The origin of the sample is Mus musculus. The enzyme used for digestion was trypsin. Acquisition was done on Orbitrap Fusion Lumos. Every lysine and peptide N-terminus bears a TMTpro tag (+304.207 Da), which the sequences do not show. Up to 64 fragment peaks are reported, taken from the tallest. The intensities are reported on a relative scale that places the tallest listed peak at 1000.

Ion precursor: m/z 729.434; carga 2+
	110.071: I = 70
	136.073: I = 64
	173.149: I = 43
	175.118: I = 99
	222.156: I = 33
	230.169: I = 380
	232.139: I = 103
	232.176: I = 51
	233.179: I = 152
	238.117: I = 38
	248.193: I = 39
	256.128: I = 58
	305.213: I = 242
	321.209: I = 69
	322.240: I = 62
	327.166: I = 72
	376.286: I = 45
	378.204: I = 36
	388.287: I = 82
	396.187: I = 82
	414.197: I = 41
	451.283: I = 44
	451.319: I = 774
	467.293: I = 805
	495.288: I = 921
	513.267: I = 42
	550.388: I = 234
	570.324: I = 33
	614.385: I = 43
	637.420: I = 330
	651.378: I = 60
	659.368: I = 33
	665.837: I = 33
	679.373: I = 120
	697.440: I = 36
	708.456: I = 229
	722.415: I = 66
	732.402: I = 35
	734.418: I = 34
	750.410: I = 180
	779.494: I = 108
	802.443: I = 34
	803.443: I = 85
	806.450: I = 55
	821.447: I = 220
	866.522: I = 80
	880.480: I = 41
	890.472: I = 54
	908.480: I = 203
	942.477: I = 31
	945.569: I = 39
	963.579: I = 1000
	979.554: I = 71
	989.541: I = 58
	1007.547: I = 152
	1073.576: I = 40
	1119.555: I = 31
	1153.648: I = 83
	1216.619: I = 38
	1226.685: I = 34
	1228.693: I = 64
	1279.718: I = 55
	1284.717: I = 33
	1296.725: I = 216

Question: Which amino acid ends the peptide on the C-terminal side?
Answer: The residue is lysine (K).

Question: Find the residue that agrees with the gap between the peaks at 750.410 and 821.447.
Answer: Observed 71.037, residue mass 71.037, matched to alanine (A).

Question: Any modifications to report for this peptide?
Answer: Yes, the peptide bears oxidation to kynurenine on W1.

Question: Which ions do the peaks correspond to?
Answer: y1+ +K at 451.319 | y2+ +V at 550.388 | y3+ +S at 637.420 | y4+ +A at 708.456 | y5+ +A at 779.494 | y6+ +S at 866.522 | y7+ +P at 963.579 | b1+ +W[Trp->Kynurenin] at 495.288 | b3+ +PS at 679.373 | b4+ +A at 750.410 | b5+ +A at 821.447 | b6+ +S at 908.480 | b7+ +V at 1007.547 | y7-H2O+ at 945.569 | b4-H2O+ at 732.402 | b5-H2O+ at 803.443 | b6-H2O+ at 890.472 | b7-H2O+ at 989.541 | a1+ at 467.293 | a3+ at 651.378 | a4+ at 722.415 | a6+ at 880.480 | a7+ at 979.554 | internal PSA-H2O at 238.117 | internal PSA at 256.128 | internal PSAA at 327.166 | internal PSAAS at 414.197 | internal PSAASV at 513.267 | whole tag at 305.213

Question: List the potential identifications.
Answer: W[Trp->Kynurenin]PSAASVK
Estimated confidence: 90%

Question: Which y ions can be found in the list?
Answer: y1, y2, y3, y4, y5, y6 and y7.